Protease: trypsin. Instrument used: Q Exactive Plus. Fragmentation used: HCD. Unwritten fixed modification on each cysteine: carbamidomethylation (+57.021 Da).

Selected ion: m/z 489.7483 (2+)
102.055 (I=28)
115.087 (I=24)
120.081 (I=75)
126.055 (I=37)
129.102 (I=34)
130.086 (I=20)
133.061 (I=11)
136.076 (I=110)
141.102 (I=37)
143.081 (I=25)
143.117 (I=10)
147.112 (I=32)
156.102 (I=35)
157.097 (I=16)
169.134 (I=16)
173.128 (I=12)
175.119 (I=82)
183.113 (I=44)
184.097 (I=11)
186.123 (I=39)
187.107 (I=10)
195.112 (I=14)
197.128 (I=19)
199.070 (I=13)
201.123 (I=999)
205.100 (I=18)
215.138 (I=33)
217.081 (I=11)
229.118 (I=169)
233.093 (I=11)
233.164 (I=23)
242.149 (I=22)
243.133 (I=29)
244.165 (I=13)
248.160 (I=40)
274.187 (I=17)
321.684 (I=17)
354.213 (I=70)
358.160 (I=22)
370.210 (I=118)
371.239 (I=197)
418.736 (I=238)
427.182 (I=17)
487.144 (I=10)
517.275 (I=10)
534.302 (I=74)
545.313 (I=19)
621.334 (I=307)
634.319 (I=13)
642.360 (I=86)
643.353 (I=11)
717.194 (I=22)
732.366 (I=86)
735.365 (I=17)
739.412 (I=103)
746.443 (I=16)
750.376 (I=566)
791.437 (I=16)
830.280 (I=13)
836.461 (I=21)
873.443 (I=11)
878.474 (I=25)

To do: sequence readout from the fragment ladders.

The precursor m/z of 489.7483 at charge 2+ translates to a neutral mass of 977.482 Da.

y series (read from the C-terminus; start 19.018, water plus a proton):
y1 175.119: +156.101 = R
y2 274.187: +99.068 = V
y3 371.239: +97.052 = P
y4 534.302: +163.063 = Y
y5 621.334: +87.032 = S
y6 750.376: +129.042 = E
From the final y ion to the full peptide (MH+): 228.11 = perhaps D + L/I, or E + V (order unknown)

b series | from N-terminus | start H+ (1.007):
b2 229.118: +228.111 = perhaps D + L/I, or E + V, or M + P (order unknown)
b3 358.160: +129.042 = E

Sequence with mass gaps: (228.111 Da)ESYPVR.

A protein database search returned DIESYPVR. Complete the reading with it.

Gap 228.111 -> DI (228.111)
Its calculated mass is 977.482 Da, and the precursor gives 977.482.

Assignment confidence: very strong, 99%
Fragment assignments:
m/z 201.123: a2
m/z 750.376: y6
m/z 621.334: y5
m/z 371.239: y3
m/z 229.118: b2
m/z 136.076: Y immonium
m/z 732.366: y6-H2O
m/z 175.119: y1
m/z 534.302: y4
m/z 354.213: y3-NH3
m/z 215.138: internal IE-CO
m/z 243.133: internal IE
m/z 102.055: E immonium
m/z 358.160: b3
m/z 197.128: internal PV
m/z 274.187: y2
m/z 427.182: b4-H2O
m/z 169.134: internal PV-CO
m/z 199.070: internal ES-H2O
m/z 217.081: internal ES
m/z 517.275: y4-NH3